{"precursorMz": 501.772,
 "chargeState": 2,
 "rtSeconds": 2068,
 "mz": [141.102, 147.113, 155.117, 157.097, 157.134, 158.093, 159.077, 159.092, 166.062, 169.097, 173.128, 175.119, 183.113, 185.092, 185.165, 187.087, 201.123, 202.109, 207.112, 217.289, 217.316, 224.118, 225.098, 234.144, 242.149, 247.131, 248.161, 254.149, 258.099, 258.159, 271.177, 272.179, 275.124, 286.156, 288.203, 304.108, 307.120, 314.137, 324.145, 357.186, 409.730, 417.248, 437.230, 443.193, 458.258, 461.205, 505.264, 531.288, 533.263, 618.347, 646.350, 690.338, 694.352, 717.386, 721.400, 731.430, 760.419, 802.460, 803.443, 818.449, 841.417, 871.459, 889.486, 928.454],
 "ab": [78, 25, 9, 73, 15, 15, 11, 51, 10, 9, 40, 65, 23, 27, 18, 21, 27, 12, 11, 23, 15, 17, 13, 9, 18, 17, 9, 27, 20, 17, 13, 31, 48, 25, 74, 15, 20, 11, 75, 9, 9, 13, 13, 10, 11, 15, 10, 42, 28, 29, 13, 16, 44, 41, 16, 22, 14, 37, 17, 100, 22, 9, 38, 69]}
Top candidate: VWALGGSANK, 0.90
Mods: none
Theoretical neutral mass: 1001.5294 Da
Intensity explained: 12%
Bonds covered: 4 of 9
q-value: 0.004
Protein match: Signal recognition particle receptor subunit alpha (SRPRA, Q3MHE8)
Location: 248-257
Neutral mass: 1001.529 Da
Peak annotations: 159.092 is W immonium | 717.386 is y8+ | 533.263 is y6+ | 147.113 is y1+ | 286.156 is b2+ | 258.159 is a2+ | 646.350 is y7+ | 357.186 is b3+
Further peaks fit a co-eluting peptide: IWHHSFYNELR, charge 3, m/z 501.25; its peaks: 175.119 is y1+ | 288.203 is y2+ | 437.230 is b3+ | 531.288 is y4+ | 694.352 is y5+ | 841.417 is y6+ | 928.454 is y7+

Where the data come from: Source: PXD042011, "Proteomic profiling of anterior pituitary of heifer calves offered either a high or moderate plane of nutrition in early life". The sample comes from Bos taurus. Sample details: material: anterior pituitary; time: 21 weeks of age. Proteolysis: trypsin. Fragment spectra were generated by HCD and measured on Q Exactive HF.